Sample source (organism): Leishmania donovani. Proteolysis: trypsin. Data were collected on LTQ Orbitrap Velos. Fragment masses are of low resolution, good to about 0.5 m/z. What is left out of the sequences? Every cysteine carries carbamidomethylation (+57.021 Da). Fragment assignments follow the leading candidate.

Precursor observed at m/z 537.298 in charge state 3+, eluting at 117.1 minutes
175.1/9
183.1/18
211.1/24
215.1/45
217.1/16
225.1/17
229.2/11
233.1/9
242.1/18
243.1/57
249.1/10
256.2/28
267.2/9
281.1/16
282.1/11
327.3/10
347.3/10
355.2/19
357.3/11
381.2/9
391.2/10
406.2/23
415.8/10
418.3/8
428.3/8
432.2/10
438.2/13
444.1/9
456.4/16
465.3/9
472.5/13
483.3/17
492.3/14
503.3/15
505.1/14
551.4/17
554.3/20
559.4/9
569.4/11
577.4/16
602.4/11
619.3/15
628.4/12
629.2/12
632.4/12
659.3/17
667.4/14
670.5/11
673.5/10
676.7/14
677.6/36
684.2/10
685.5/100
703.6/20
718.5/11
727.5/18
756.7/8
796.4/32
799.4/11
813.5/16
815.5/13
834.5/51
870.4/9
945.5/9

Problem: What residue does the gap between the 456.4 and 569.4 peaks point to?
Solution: The gap is 113.0, which matches leucine or isoleucine (L/I), residue mass 113.1.

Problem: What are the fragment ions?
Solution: 175.1 -> y1, 559.4 -> y5, 628.4 -> y11++, 677.6 -> y12++, 727.5 -> y13++, 256.2 -> b3, 355.2 -> b4, 456.4 -> b5, 569.4 -> b6, 813.5 -> b8, 551.4 -> b6-H2O, 718.5 -> b14++ or y13-H2O++

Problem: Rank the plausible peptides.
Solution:
#1 GVVVTIPFHTSPAER	0.99

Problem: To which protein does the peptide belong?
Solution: Kinesin motor domain family protein (CGC20_15960, A0A504XD60), residues 574 to 588; the same sequence is also encoded elsewhere (other genes: 1).

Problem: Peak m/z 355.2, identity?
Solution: m/z 355.2 is assigned as b4, that is, the first 4 residues (GVVV), charge 1+.

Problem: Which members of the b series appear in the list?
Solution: b3, b4, b5, b6 and b8.